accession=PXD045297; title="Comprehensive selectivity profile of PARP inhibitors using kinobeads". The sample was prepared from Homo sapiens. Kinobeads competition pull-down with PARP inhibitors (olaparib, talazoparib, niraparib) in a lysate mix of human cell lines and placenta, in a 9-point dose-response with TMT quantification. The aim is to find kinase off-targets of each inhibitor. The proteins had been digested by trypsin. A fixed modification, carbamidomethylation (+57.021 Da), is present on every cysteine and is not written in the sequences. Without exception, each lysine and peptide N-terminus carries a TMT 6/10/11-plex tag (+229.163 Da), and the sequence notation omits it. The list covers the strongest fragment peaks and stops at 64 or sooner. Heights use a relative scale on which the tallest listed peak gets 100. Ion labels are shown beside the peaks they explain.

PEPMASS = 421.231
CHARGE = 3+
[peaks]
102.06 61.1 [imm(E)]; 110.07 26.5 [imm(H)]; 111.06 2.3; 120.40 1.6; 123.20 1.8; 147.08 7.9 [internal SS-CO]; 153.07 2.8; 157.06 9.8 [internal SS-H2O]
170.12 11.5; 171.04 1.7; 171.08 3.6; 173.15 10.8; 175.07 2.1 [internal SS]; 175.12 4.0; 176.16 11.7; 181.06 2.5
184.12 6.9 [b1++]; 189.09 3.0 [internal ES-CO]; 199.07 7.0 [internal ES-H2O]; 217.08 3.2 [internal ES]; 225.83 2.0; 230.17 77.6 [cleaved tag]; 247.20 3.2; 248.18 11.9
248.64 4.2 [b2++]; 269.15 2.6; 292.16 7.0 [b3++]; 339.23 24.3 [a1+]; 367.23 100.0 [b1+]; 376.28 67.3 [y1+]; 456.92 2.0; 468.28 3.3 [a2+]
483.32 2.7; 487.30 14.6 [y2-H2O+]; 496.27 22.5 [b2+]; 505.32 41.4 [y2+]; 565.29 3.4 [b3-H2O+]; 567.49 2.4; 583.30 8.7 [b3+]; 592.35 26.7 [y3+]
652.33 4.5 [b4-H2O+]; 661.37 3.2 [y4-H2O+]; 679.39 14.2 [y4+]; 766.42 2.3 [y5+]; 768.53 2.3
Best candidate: HESSSEK
Est. probability: 99%
Calculated mass: 1260.6716 Da
Explained intensity: 87%
Cleavages seen: 6 of 6
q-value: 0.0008
Protein match: Filaggrin (FLG, P20930)
Neutral mass: 1260.671 Da